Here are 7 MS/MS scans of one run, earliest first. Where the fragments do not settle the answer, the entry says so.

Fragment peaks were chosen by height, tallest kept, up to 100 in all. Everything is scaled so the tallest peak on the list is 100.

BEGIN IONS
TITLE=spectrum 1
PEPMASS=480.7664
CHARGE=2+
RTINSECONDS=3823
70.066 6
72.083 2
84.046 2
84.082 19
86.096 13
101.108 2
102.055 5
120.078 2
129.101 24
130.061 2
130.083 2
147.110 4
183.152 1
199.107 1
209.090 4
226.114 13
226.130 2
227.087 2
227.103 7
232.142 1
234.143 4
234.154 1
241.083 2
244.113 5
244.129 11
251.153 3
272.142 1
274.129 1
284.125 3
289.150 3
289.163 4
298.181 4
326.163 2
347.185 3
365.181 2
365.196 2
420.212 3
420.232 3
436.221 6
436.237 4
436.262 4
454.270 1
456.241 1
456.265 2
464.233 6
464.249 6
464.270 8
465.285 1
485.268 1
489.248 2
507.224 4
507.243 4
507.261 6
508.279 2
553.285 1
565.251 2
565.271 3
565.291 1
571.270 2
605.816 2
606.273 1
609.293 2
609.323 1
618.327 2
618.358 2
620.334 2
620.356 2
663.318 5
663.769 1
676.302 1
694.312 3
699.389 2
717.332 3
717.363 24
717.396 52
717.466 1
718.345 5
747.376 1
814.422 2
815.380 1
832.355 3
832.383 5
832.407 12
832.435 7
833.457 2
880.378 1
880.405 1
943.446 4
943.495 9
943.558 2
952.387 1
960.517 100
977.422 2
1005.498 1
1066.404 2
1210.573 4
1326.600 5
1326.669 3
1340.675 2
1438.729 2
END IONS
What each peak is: 147.110 y_1 +K | 234.143 y_2 +S | 420.232 y_3 +W | 507.261 y_4 +S | 620.334 y_5 +L | 717.396 y_6 +P | 832.407 y_7 +D | 244.129 b_2 +KD | 454.270 b_4 +PL | 814.422 b_7 +SWS | 129.101 y_1-H2O | 130.083 y_1-NH3 | 489.248 y_4-H2O | 699.389 y_6-H2O | 815.380 y_7-NH3 | 226.114 b_2-H2O | 227.103 b_2-NH3 | 436.262 b_4-H2O | 101.108 a_1 | 960.517 p | 298.181 int. PLS | 70.066 Imm-P | 84.082 Imm-K-NH3 | 86.096 Imm-L/I
Plausible peptides:
* KDPLSWSK - 0.99
Modifications: none | Formula: C44H69N11O13 | Bonds covered: 7 of 7 | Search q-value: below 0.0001

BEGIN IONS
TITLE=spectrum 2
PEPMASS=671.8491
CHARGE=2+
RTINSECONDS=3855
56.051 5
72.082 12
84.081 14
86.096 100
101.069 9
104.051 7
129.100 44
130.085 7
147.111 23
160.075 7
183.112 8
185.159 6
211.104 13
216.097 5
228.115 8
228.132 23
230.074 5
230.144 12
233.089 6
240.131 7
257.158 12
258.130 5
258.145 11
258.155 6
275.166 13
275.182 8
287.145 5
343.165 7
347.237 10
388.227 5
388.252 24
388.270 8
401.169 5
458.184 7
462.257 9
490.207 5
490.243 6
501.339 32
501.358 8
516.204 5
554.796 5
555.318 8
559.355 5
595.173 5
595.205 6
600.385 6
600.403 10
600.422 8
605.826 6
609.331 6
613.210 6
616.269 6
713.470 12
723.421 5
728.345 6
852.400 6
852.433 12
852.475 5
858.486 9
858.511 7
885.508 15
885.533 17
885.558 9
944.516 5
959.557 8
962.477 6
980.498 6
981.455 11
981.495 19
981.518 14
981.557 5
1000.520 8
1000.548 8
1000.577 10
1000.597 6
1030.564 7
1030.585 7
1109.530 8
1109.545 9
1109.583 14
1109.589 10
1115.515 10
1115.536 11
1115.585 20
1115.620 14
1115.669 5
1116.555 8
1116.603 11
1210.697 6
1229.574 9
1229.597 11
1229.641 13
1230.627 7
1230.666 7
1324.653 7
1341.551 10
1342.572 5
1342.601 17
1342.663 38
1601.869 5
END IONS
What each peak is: 147.111 y_1 +K | 275.166 y_2 +Q | 388.252 y_3 +L | 501.339 y_4 +L | 600.403 y_5 +V | 713.470 y_6 +L | 885.533 y_8 +GD | 1000.577 y_9 +D | 1115.585 y_10 +D | 1229.641 y_11 +N | 228.132 b_2 +IN | 343.165 b_3 +D | 458.184 b_4 +D | 129.100 y_1-H2O | 130.085 y_1-NH3 | 257.158 y_2-H2O | 258.145 y_2-NH3 | 211.104 b_2-NH3 | 613.210 b_6-NH3 | 401.169 int. DGDL | 72.082 Imm-V | 84.081 Imm-K-NH3 | 86.096 Imm-L/I | 101.069 Imm-Q | 1230.627 y_11 13C
Plausible peptides:
* INDDGDLVLLQK - 0.99
Modifications: none | Formula: C58H99N15O21 | Bonds covered: 10 of 11 | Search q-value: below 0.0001

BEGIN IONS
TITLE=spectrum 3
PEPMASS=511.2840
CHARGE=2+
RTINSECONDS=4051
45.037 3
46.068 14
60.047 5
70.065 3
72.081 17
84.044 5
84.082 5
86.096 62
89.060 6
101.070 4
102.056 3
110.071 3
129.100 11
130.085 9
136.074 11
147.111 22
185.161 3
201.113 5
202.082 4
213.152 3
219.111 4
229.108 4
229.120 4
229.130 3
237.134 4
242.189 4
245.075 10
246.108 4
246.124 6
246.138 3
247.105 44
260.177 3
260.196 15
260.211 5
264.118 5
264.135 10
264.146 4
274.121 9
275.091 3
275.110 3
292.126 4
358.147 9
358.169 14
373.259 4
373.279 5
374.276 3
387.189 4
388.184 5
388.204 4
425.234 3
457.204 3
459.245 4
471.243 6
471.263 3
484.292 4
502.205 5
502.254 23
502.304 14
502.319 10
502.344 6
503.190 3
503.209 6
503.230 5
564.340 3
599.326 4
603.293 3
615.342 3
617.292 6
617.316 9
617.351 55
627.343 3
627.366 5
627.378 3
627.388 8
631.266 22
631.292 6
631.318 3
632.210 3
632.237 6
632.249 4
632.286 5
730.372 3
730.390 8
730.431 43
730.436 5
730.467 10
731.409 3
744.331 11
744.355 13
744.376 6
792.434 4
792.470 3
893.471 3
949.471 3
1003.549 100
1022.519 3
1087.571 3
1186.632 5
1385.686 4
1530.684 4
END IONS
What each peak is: 147.111 y_1 +K | 260.196 y_2 +L | 373.279 y_3 +L | 502.319 y_4 +E | 617.351 y_5 +D | 730.436 y_6 +L | 893.471 y_7 +Y | 292.126 b_2 +QY | 129.100 y_1-H2O | 130.085 y_1-NH3 | 242.189 y_2-H2O | 484.292 y_4-H2O | 599.326 y_5-H2O | 274.121 b_2-H2O | 275.110 b_2-NH3 | 387.189 b_3-H2O | 388.184 b_3-NH3 | 503.209 b_4-NH3 | 631.266 b_5-H2O | 632.249 b_5-NH3 | 744.355 b_6-H2O | 101.070 a_1 | 264.135 a_2 | 502.254 p-H2O^2+ | 471.243 int. LDEL | 84.044 Imm-E-H2O | 84.082 Imm-K-NH3 | 86.096 Imm-L/I | 102.056 Imm-E | 136.074 Imm-Y | 374.276 y_3 13C
Plausible peptides:
* QYLDELLK - 0.99
Modifications: none | Formula: C47H76N10O15 | Bonds covered: 7 of 7 | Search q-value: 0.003

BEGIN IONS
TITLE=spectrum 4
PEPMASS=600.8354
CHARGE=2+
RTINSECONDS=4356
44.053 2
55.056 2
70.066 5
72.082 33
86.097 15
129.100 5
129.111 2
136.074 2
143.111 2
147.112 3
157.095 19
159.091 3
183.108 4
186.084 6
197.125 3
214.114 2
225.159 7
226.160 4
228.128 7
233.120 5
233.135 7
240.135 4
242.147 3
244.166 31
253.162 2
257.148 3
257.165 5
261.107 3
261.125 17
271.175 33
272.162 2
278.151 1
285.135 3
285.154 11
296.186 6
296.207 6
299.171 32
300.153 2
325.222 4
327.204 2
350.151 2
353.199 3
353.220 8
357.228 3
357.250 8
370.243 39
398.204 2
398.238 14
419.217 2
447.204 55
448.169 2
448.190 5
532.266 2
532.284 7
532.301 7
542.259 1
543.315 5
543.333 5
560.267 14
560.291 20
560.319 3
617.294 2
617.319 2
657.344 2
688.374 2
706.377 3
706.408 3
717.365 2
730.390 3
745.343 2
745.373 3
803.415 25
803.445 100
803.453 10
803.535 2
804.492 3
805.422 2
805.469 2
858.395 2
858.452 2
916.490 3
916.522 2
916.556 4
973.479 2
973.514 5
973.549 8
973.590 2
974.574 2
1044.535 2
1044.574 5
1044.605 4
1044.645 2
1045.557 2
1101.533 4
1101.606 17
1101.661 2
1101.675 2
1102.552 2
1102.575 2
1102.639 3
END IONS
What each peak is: 147.112 y_1 +K | 244.166 y_2 +P | 357.250 y_3 +L | 543.333 y_4 +W | 706.377 y_5 +Y | 803.445 y_6 +P | 916.522 y_7 +L | 973.549 y_8 +G | 1044.574 y_9 +A | 1101.606 y_10 +G | 157.095 b_2 +VG | 228.128 b_3 +A | 285.154 b_4 +G | 398.238 b_5 +L | 129.100 a_2 | 370.243 a_5 | 186.084 int. GAG | 242.147 int. AGL | 299.171 int. GAGL | 447.204 int. PYW | 560.291 int. LPYW | 657.344 int. PYWLP | 70.066 Imm-P | 72.082 Imm-V | 86.097 Imm-L/I | 136.074 Imm-Y | 159.091 Imm-W
Plausible peptides:
* VGAGLPYWLPK - 0.99
Modifications: none | Formula: C60H89N13O13 | Bonds covered: 10 of 10 | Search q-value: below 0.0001

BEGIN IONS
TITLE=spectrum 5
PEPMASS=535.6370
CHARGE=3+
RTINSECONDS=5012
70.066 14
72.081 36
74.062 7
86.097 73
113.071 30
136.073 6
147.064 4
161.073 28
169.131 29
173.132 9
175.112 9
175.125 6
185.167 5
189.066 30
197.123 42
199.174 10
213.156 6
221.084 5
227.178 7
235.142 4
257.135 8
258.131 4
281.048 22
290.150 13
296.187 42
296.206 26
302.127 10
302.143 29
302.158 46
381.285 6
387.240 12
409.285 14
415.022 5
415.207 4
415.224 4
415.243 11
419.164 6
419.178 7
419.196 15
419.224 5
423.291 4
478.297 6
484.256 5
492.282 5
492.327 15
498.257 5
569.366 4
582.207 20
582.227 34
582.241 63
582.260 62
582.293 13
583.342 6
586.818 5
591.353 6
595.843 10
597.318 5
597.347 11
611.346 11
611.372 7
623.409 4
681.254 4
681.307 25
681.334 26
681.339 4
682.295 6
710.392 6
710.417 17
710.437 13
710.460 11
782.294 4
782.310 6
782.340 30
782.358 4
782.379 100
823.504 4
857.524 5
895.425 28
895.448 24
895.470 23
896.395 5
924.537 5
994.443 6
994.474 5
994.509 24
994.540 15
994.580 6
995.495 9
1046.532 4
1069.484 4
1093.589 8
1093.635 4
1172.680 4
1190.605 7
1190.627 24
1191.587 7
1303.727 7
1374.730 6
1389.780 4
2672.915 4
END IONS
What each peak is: 175.125 y_1 +R | 290.150 y_2 +D | 419.196 y_3 +E | 582.260 y_4 +Y | 681.307 y_5 +V | 782.358 y_6 +T | 895.448 y_7 +I | 994.509 y_8 +V | 1093.589 y_9 +V | 1190.627 y_10 +P | 595.843 y_10^2+ | 1303.727 y_11 +I | 189.066 b_2 +GM | 302.158 b_3 +L | 415.243 b_4 +I | 611.346 b_6 +PV | 710.417 b_7 +V | 823.504 b_8 +I | 924.537 b_9 +T | 586.818 y_10-H2O^2+ | 161.073 a_2 | 387.240 a_4 | 409.285 int. IPVV | 423.291 int. LIPV | 70.066 Imm-P | 72.081 Imm-V | 74.062 Imm-T | 86.097 Imm-L/I | 136.073 Imm-Y
Plausible peptides:
* GMLIPVVITVYEDR - 0.65
* GMIIPVVITVYEDR - 0.30

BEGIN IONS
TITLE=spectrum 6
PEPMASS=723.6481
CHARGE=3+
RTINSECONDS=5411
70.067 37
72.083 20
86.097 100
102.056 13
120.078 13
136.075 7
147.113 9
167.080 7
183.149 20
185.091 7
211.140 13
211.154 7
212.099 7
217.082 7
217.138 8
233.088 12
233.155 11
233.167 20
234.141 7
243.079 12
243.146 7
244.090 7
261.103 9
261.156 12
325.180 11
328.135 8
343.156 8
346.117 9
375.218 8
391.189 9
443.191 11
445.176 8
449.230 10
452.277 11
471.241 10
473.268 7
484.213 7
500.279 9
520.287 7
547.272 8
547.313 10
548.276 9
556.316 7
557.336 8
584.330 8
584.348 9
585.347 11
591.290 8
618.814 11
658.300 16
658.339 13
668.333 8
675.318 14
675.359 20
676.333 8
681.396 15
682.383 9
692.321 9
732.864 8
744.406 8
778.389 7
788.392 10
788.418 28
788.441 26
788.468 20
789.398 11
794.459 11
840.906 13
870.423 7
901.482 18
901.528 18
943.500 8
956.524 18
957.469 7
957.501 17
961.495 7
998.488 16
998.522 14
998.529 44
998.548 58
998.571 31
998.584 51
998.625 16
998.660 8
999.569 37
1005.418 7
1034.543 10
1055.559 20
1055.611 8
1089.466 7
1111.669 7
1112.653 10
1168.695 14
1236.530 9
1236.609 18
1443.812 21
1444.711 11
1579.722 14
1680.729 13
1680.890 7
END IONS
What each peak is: 744.406 y_6 | 1236.609 y_10 | 618.814 y_10^2+ | 668.333 y_11^2+ +V | 732.864 y_12^2+ +E | 1579.722 y_13 +D | 1680.729 y_14 +T | 840.906 y_14^2+ | 943.500 y_8-NH3 | 243.079 b_2-H2O | 102.056 a_1 | 233.088 a_2 | 72.083 Imm-V
Plausible peptides:
* EMEVTDEVFESEHSVVFR - 0.90
Modifications: none | Formula: C94H141N23O34S | Bonds covered: 6 of 17 | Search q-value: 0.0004

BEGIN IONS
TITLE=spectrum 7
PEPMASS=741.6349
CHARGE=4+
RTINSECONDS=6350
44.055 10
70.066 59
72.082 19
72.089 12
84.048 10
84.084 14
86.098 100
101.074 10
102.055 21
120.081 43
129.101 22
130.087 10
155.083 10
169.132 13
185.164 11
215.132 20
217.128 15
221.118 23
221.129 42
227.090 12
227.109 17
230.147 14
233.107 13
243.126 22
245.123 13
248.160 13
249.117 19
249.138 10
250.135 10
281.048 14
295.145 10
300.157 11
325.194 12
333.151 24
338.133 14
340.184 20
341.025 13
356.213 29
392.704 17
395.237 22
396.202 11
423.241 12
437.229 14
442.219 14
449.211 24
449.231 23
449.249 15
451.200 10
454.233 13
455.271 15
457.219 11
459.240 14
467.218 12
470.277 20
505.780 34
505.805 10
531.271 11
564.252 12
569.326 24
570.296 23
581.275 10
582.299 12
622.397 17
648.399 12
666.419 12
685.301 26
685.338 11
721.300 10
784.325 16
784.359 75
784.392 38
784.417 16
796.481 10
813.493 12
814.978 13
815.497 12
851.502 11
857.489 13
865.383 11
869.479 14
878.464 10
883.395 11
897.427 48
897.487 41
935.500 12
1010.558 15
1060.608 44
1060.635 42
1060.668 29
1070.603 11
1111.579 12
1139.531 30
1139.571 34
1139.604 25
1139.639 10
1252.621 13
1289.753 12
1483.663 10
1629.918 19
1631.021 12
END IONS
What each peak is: 248.160 y_2 +TK | 395.237 y_3 +F | 622.397 y_5 +KV | 1060.635 y_9 | 1289.753 y_11 +TK | 814.978 y_14^2+ +PEL | 249.117 b_2 +TF | 396.202 b_3 +F | 467.218 b_4 +A | 581.275 b_5 +N | 129.101 y_1-H2O | 130.087 y_1-NH3 | 230.147 y_2-H2O | 449.211 b_4-H2O | 564.252 b_5-NH3 | 865.383 b_8-NH3 | 221.129 a_2 | 333.151 int. FAN | 340.184 int. PEL | 454.233 int. PVQE | 569.326 int. PELTK | 666.419 int. PIIDKV | 70.066 Imm-P | 72.082 Imm-V | 86.098 Imm-L/I | 102.055 Imm-E | 120.081 Imm-F
Plausible peptides:
* TFFANPFGPVQEPELTKPIIDKVFTK - 0.90
Modifications: none | Formula: C142H215N31O38 | Bonds covered: 10 of 25 | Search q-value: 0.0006

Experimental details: Proteins were subjected to digestion with trypsin. The mass spectrometer used for acquisition was TripleTOF 5600.